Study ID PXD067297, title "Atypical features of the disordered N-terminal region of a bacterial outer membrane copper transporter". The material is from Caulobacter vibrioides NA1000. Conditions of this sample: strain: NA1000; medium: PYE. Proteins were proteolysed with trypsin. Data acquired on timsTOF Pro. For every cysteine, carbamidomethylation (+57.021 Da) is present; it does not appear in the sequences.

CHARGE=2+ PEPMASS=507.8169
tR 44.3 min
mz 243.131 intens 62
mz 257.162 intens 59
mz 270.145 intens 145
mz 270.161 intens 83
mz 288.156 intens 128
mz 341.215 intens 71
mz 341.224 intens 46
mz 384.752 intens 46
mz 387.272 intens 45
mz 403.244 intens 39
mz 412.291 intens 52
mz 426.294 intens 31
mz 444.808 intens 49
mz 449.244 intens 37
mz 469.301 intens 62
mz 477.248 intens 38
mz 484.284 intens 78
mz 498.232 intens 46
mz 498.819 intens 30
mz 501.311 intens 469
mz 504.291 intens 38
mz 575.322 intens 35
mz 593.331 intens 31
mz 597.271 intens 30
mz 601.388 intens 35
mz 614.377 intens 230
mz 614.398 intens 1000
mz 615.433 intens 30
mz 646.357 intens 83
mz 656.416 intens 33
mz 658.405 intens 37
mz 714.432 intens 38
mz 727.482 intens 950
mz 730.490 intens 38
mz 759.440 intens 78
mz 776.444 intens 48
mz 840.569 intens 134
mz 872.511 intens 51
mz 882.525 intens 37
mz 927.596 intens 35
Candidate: SSLILNLVR
Probability correct: 99%
Other candidates: none close
Calculated monoisotopic mass: 1013.6233 Da | Explained intensity: 66% | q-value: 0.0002 | Protein's organism: Caulobacter vibrioides | Precursor neutral mass: 1013.619 Da
Ions assigned:
y3+ +LVR 387.27
y4+ +N 501.31
y5+ +L 614.40
y6+ +I 727.48
y7+ +L 840.57
y8+ +S 927.60
b3+ +SSL 288.16
y2-NH3+ 257.16
y4-NH3+ 484.28
b3-H2O+ 270.15